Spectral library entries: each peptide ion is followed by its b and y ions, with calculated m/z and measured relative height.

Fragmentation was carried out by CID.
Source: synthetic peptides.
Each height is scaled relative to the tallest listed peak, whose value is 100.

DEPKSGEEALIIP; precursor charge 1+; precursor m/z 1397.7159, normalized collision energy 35
mass_to_charge 470.2245, abundance 1, ann b4
mass_to_charge 614.2780, abundance 2, ann b6
mass_to_charge 655.4025, abundance 1, ann y6
mass_to_charge 743.3206, abundance 6, ann b7
mass_to_charge 784.4451, abundance 8, ann y7
mass_to_charge 872.3632, abundance 1, ann b8
mass_to_charge 928.4986, abundance 3, ann y9
mass_to_charge 943.4003, abundance 16, ann b9
mass_to_charge 1056.4844, abundance 21, ann b10
mass_to_charge 1056.5935, abundance 21, ann y10
mass_to_charge 1153.6464, abundance 24, ann y11
mass_to_charge 1169.5685, abundance 69, ann b11
mass_to_charge 1282.6525, abundance 100, ann b12
mass_to_charge 1282.6890, abundance 100, ann y12

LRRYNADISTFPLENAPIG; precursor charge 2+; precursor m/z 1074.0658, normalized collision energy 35
mass_to_charge 357.2133, abundance 2, ann y4
mass_to_charge 426.2935, abundance 2, ann b3
mass_to_charge 471.2562, abundance 2, ann y5
mass_to_charge 545.2936, abundance 1, ann b9(2+)
mass_to_charge 589.3569, abundance 12, ann b4
mass_to_charge 595.8174, abundance 1, ann b10(2+)
mass_to_charge 600.2988, abundance 2, ann y6
mass_to_charge 669.3517, abundance 3, ann b11(2+)
mass_to_charge 703.3998, abundance 5, ann b5
mass_to_charge 774.4201, abundance 16, ann b13(2+)
mass_to_charge 774.4370, abundance 16, ann b6
mass_to_charge 810.4356, abundance 26, ann y8
mass_to_charge 838.9414, abundance 67, ann b14(2+)
mass_to_charge 889.4639, abundance 100, ann b7
mass_to_charge 895.9628, abundance 12, ann b15(2+)
mass_to_charge 931.4814, abundance 28, ann b16(2+)
mass_to_charge 939.4733, abundance 3, ann y17(2+)
mass_to_charge 957.5040, abundance 14, ann y9
mass_to_charge 980.0078, abundance 10, ann b17(2+)
mass_to_charge 1002.5479, abundance 8, ann b8
mass_to_charge 1017.5238, abundance 5, ann y18(2+)
mass_to_charge 1036.5498, abundance 16, ann b18(2+)
mass_to_charge 1089.5800, abundance 1, ann b9
mass_to_charge 1145.5837, abundance 3, ann y11
mass_to_charge 1190.6277, abundance 1, ann b10
mass_to_charge 1258.6677, abundance 31, ann y12
mass_to_charge 1337.6960, abundance 9, ann b11
mass_to_charge 1373.6947, abundance 1, ann y13
mass_to_charge 1434.7488, abundance 1, ann b12
mass_to_charge 1444.7318, abundance 1, ann y14
mass_to_charge 1547.8329, abundance 1, ann b13
mass_to_charge 1676.8755, abundance 1, ann b14
mass_to_charge 1721.8381, abundance 1, ann y16
mass_to_charge 1861.9556, abundance 1, ann b16
mass_to_charge 1877.9392, abundance 3, ann y17

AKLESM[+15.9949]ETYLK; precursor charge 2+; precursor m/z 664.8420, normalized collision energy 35
mass_to_charge 200.1394, abundance 12, ann b2
mass_to_charge 260.1969, abundance 8, ann y2
mass_to_charge 265.1526, abundance 1, ann b5(2+)
mass_to_charge 313.2234, abundance 13, ann b3
mass_to_charge 327.1789, abundance 1, ann y5(2+)
mass_to_charge 338.6703, abundance 1, ann b6(2+)
mass_to_charge 403.1917, abundance 1, ann b7(2+)
mass_to_charge 423.2602, abundance 7, ann y3
mass_to_charge 442.2660, abundance 10, ann b4
mass_to_charge 508.7339, abundance 1, ann y8(2+)
mass_to_charge 524.3079, abundance 17, ann y4
mass_to_charge 529.2980, abundance 2, ann b5
mass_to_charge 535.2471, abundance 1, ann b9(2+)
mass_to_charge 565.2759, abundance 6, ann y9(2+)
mass_to_charge 591.7892, abundance 1, ann b10(2+)
mass_to_charge 629.3234, abundance 20, ann y10(2+)
mass_to_charge 653.3505, abundance 7, ann y5
mass_to_charge 676.3334, abundance 1, ann b6
mass_to_charge 800.3859, abundance 7, ann y6
mass_to_charge 805.3760, abundance 8, ann b7
mass_to_charge 887.4179, abundance 53, ann y7
mass_to_charge 906.4237, abundance 5, ann b8
mass_to_charge 1016.4605, abundance 55, ann y8
mass_to_charge 1069.4871, abundance 13, ann b9
mass_to_charge 1129.5446, abundance 100, ann y9
mass_to_charge 1182.5710, abundance 24, ann b10

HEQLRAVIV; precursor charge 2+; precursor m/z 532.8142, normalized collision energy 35
mass_to_charge 231.1703, abundance 4, ann y2
mass_to_charge 267.1088, abundance 12, ann b2
mass_to_charge 330.2387, abundance 1, ann y3
mass_to_charge 332.6799, abundance 2, ann b5(2+)
mass_to_charge 368.1985, abundance 6, ann b6(2+)
mass_to_charge 395.1674, abundance 2, ann b3
mass_to_charge 401.2758, abundance 1, ann y4
mass_to_charge 417.7327, abundance 65, ann b7(2+)
mass_to_charge 464.2847, abundance 1, ann y8(2+)
mass_to_charge 474.2747, abundance 100, ann b8(2+)
mass_to_charge 508.2514, abundance 2, ann b4
mass_to_charge 557.3770, abundance 2, ann y5
mass_to_charge 664.3525, abundance 2, ann b5
mass_to_charge 670.4610, abundance 5, ann y6
mass_to_charge 735.3896, abundance 2, ann b6
mass_to_charge 798.5196, abundance 24, ann y7
mass_to_charge 834.4581, abundance 13, ann b7
mass_to_charge 927.5622, abundance 12, ann y8
mass_to_charge 947.5421, abundance 4, ann b8